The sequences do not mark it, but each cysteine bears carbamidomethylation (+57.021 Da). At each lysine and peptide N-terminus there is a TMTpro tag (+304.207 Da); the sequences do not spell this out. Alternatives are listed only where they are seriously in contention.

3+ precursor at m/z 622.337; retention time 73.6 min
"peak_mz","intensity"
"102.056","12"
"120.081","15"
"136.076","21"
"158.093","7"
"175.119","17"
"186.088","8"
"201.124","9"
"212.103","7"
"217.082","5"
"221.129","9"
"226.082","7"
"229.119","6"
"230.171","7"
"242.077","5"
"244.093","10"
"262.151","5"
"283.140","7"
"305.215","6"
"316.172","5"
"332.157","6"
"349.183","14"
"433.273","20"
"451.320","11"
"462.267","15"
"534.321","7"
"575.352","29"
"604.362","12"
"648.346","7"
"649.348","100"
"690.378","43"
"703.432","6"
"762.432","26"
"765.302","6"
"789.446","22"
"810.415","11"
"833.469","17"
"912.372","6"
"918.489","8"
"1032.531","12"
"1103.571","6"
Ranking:
* QTDIANEVDILSSR (prob. 0.99)
Theoretical neutral mass: 1863.9863 Da
Share of listed intensity explained: 75%
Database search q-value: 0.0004
Order not fixed by the main ion series: none
Explained peaks: 175.119 -> y1 | 262.151 -> y2 | 349.183 -> y3 | 462.267 -> y4 | 575.352 -> y5 | 690.378 -> y6 | 789.446 -> y7 | 918.489 -> y8 | 1032.531 -> y9 | 1103.571 -> y10 | 433.273 -> b1 | 534.321 -> b2 | 649.348 -> b3 | 762.432 -> b4 | 833.469 -> b5 | 158.093 -> y1-NH3 | 332.157 -> y3-NH3 | 186.088 -> internal AN | 201.124 -> internal LS | 217.082 -> internal TD | 226.082 -> internal NE-H2O | 229.119 -> internal DI | 244.093 -> internal NE | 102.056 -> imm(E) | 305.215 -> intact tag

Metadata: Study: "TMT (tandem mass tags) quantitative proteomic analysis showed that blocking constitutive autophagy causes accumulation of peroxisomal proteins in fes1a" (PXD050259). The sample is from Arabidopsis thaliana. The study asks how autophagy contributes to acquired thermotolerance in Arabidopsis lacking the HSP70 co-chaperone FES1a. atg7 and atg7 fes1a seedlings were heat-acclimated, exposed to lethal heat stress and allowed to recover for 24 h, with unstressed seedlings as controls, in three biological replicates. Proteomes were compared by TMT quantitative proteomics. For digestion, trypsin was used. Acquisition: HCD on Q Exactive HF.